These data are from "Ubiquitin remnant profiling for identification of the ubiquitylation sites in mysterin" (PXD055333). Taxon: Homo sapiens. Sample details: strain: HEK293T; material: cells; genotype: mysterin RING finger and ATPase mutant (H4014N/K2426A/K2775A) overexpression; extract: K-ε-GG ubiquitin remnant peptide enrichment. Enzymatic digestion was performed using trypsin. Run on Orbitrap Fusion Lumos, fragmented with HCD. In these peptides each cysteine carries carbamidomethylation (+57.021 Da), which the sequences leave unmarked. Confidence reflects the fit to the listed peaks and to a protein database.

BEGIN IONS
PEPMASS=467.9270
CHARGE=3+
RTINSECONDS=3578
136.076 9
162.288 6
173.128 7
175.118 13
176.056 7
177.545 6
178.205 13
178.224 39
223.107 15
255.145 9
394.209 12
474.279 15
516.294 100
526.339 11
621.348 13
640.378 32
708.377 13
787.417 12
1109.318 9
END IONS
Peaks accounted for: 175.118 y(1); 255.145 y(2)-NH3; 394.209 b(6)(2+); 516.294 y(4); 526.339 b(4); 640.378 b(5); 787.417 b(6)
Likeliest peptide: K[GG]LAVNM[Oxidation]VPFPR
Certainty: 0.99
Modified residues: a diglycine remnant of ubiquitin on K1 and oxidation on M6 | Chemical formula: C63H104N18O16S | Theoretical neutral mass: 1400.7598 Da | Cleavages seen: 5 of 10 | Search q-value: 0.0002 | Measured neutral mass: 1400.759 Da